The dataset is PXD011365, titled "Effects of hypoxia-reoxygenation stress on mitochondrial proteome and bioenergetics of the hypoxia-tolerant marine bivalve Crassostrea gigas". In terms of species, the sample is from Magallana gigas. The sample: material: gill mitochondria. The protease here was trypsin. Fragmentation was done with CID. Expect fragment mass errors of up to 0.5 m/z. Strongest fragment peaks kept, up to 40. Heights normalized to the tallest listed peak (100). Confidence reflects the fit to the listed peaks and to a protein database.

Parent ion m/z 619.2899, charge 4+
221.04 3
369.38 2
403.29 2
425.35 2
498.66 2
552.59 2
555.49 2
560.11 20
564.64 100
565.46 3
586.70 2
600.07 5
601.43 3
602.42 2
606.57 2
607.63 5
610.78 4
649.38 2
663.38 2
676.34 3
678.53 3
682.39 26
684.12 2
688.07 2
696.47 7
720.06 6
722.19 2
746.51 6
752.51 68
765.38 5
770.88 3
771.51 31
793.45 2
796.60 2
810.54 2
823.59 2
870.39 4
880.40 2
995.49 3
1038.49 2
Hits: {"YGPLGMVHIDAHSDTSDTMLGEK": "99%"}
Chemical formula: C105H164N28O37S2
Monoisotopic mass: 2473.1254 Da
Error: +2.1 ppm
Matched intensity: 47%
Bonds covered: 7 of 22
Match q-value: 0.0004
Order not fixed by the main ion series: P3-L4, G5-D10, A11-T15, T18-K23
Peak identities: 752.51 [y21^3]; 771.51 [y22^3]; 682.39 [y19^3]; 560.11 [y5-17]; 696.47 [y13^2]; 678.53 [y6]; 221.04 [b2]; 601.43 [b6-18]; 880.40 [y8]; 793.45 [y7]